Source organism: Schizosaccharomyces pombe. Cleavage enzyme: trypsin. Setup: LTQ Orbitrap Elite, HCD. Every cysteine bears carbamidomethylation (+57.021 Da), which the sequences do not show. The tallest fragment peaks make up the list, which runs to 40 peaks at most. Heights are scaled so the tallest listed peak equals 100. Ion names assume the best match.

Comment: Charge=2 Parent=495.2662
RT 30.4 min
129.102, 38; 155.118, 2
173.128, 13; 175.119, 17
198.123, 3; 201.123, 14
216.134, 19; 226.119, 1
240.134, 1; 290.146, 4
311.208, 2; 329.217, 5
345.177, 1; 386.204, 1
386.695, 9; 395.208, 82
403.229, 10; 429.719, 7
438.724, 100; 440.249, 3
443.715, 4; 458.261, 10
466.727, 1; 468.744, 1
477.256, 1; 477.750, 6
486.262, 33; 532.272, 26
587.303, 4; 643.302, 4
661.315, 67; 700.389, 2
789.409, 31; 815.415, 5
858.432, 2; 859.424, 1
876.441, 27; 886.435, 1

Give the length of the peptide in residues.
8 residues in total.

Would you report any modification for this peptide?
No, none.

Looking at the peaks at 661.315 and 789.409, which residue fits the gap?
The match is lysine (K): gap 128.094, residue mass 128.095.

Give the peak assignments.
* 175.119 = y1 +R
* 290.146 = y2 +D
* 403.229 = y3 +I
* 532.272 = y4 +E
* 661.315 = y5 +E
* 789.409 = y6 +K
* 395.208 = y6++
* 876.441 = y7 +S
* 438.724 = y7++
* 201.123 = b2 +LS
* 329.217 = b3 +K
* 458.261 = b4 +E
* 587.303 = b5 +E
* 700.389 = b6 +I
* 815.415 = b7 +D
* 386.204 = y3-NH3
* 643.302 = y5-H2O
* 386.695 = y6-NH3++
* 858.432 = y7-H2O
* 429.719 = y7-H2O++
* 311.208 = b3-H2O
* 440.249 = b4-H2O
* 173.128 = a2
* 486.262 = p-H2O++
* 198.123 = internal SK-H2O
* 216.134 = internal SK
* 345.177 = internal SKE

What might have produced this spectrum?
#1 LSKEEIDR | almost certain

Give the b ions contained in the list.
b2, b3, b4, b5, b6 and b7.

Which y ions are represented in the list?
y1, y2, y3, y4, y5, y6 and y7.

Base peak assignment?
Assignment for m/z 438.724: y7++, i.e. the last 7 residues (SKEEIDR), charge 2+.

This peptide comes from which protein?
Probable heat shock protein ssa1 (ssa1, Q10265), residues 508 to 515; the same sequence is also encoded elsewhere (other genes: 1).